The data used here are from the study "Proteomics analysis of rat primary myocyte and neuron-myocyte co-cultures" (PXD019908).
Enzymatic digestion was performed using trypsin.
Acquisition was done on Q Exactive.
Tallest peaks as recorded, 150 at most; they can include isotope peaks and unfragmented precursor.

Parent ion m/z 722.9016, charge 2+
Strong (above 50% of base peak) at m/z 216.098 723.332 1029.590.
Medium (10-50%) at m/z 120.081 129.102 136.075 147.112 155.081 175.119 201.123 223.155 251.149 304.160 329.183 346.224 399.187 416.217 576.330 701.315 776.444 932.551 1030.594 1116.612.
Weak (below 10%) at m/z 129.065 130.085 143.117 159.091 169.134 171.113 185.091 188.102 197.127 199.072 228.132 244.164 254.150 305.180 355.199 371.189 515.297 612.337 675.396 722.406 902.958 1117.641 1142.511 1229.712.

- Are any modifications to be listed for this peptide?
  None.

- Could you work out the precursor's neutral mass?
  Evaluating 2 × (m/z − 1.00728) gives 1443.789 Da.

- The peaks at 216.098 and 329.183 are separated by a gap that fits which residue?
  A difference of 113.085 is observed; it matches leucine or isoleucine (L/I), residue mass 113.084.

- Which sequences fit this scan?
  1. TNLSPGVTVSALSAK [firm, 99%]

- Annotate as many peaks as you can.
    216.098 b2+
  1029.590 y11+
  329.183 b3+
  1030.594 y11+ 13C
  129.102 y1-H2O+
  776.444 y8+
  1116.612 y12+
  201.123 y2-NH3+
  147.112 y1+
  576.330 y6+
  932.551 y10+
  155.081 internal PG
  416.217 b4+
  399.187 b4-NH3+
  305.180 y3+
  515.297 y11++
  199.072 b2-NH3+
  130.085 y1-NH3+
  228.132 internal NL
  254.150 internal PGV
  1229.712 y13+
  185.091 internal SP
  188.102 a2+
  675.396 y7+